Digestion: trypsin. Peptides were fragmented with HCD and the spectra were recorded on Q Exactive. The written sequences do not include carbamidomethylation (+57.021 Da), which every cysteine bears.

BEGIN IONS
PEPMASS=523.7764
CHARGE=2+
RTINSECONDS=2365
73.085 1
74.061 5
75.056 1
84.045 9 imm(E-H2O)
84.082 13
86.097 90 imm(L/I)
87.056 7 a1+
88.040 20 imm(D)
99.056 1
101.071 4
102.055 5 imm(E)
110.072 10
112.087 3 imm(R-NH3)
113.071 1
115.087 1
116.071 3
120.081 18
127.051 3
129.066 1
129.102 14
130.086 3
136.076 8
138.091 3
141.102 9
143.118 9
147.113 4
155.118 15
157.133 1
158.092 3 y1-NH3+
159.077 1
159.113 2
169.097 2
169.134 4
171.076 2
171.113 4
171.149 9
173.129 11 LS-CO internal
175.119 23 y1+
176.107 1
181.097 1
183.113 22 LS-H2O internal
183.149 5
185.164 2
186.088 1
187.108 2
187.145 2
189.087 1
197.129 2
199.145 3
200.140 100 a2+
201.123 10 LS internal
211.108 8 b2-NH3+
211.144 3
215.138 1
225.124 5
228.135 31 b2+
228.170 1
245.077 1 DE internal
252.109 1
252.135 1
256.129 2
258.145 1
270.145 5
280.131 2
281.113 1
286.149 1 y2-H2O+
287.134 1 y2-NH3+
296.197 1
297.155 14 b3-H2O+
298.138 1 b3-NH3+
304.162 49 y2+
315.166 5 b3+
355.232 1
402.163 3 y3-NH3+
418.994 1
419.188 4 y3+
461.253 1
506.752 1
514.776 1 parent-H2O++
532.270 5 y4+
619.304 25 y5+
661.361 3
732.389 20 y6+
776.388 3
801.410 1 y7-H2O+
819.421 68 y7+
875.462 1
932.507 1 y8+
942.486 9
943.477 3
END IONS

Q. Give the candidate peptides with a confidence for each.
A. NLSLSIDER, 0.99

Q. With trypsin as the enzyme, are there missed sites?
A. It has none.

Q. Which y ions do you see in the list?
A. y1, y2, y3, y4, y5, y6, y7 and y8.